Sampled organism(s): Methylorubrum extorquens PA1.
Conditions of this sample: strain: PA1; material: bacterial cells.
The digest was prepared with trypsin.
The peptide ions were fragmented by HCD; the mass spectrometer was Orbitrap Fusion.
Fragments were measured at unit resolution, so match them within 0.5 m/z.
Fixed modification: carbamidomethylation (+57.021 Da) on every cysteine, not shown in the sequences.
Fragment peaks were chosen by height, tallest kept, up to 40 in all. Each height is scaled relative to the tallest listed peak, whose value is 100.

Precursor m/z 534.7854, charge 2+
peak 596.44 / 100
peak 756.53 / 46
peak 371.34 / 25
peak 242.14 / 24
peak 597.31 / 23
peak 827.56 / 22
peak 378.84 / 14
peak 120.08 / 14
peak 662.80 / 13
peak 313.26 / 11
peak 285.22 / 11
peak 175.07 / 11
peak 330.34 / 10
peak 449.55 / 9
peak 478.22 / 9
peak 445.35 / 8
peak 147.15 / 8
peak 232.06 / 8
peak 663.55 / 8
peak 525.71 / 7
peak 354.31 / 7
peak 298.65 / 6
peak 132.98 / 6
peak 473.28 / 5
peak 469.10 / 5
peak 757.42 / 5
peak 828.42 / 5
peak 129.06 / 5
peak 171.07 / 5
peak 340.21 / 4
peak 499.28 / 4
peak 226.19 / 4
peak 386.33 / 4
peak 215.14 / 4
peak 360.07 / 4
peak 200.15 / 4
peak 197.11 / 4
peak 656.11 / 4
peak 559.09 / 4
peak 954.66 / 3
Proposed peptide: AGLACPQPVR
Confidence: very strong
Formula: C45H77N15O13S
Calculated monoisotopic mass: 1067.5546 Da
Intensity explained: 70%
Bond coverage: 7 of 9
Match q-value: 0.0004
Protein match: Homoserine kinase (thrB, A0A2N9AR98)
Taxon: Methylorubrum extorquens
Precursor neutral mass: 1067.556 Da
Residues the ladder does not order: A1-G2, P8-V9
Peak annotations:
b2 129.06
y1 175.07
b3 242.14
a4 285.22
y5++ 298.65
b4 313.26
y3-NH3 354.31
y3 371.34
y6++ 378.84
a5 445.35
b5 473.28
y4 499.28
y5 596.44
y5 13C 597.31
y6 756.53
y6 13C 757.42
y7 827.56
y7 13C 828.42